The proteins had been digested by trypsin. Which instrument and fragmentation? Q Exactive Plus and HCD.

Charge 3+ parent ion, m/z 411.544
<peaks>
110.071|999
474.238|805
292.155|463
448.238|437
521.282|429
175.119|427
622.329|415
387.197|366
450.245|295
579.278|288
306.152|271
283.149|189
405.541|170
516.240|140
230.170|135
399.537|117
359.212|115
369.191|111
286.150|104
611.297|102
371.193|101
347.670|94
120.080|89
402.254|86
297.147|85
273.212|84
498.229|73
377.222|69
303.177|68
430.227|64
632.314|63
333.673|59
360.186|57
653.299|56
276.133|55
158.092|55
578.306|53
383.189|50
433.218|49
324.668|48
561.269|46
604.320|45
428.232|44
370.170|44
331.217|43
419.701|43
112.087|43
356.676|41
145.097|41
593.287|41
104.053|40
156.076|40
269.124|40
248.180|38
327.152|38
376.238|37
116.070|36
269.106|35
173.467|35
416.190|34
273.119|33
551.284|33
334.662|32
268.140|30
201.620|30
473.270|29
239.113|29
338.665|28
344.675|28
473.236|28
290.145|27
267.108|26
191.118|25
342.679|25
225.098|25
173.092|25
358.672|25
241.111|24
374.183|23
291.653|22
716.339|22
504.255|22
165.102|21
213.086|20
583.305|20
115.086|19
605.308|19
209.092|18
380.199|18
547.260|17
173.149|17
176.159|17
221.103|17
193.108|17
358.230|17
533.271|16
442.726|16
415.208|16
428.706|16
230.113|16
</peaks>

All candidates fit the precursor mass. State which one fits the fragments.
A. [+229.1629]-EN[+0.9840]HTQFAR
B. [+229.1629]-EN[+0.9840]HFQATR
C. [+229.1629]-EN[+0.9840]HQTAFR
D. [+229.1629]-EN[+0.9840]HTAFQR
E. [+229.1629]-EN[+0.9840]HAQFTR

The answer is D.

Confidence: very strong, 99%
Marked peaks: imm(H) (110.071) | imm(R-NH3) (112.087) | imm(F) (120.080) | int TA-CO (145.097) | y1-NH3 (158.092) | int TA (173.092) | y1 (175.119) | int HT-H2O (221.103) | tag ion (230.170) | int HT (239.113) | int FQ (276.133) | y2-NH3 (286.150) | b3-H2O²⁺ (297.147) | y2 (303.177) | b3²⁺ (306.152) | a1 (331.217) | b4-H2O²⁺ (347.670) | b4²⁺ (356.676) | b1 (359.212) | y6-H2O²⁺ (371.193) | y6²⁺ (380.199) | b5-H2O²⁺ (383.189) | parent-H2O³⁺ (405.541) | y7-H2O²⁺ (428.706) | y3-NH3 (433.218) | y3 (450.245) | b2 (474.238) | y4-NH3 (504.255) | y4 (521.282) | a3 (583.305) | b3-H2O (593.287) | y5-H2O (604.320) | y5-NH3 (605.308) | b3 (611.297) | y5 (622.329)